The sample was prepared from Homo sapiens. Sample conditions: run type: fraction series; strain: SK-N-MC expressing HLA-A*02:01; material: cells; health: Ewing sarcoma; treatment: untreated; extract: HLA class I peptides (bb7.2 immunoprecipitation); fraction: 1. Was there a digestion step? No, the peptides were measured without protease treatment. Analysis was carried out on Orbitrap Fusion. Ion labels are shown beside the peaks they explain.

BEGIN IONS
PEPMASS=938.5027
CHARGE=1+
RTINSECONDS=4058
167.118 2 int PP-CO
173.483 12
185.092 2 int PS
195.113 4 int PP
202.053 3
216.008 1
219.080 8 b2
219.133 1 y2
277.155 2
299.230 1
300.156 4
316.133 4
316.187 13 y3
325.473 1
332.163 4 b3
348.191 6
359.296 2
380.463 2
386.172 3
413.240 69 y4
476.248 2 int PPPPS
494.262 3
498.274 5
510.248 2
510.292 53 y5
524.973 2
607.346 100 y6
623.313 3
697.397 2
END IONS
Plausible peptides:
- AM[Oxidation]IPPPPSL 99%
Modified residues: oxidation on M2 | Chemical formula: C43H71N9O12S | Calculated mass: 937.4943 Da | Explained intensity: 82% | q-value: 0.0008 | Source protein: U1 small nuclear ribonucleoprotein C (SNRPC, P09234) | Protein positions: 75-83 | Species: Homo sapiens | Precursor neutral mass: 937.495 Da | Stretches of unproven order: A1-M2, S8-L9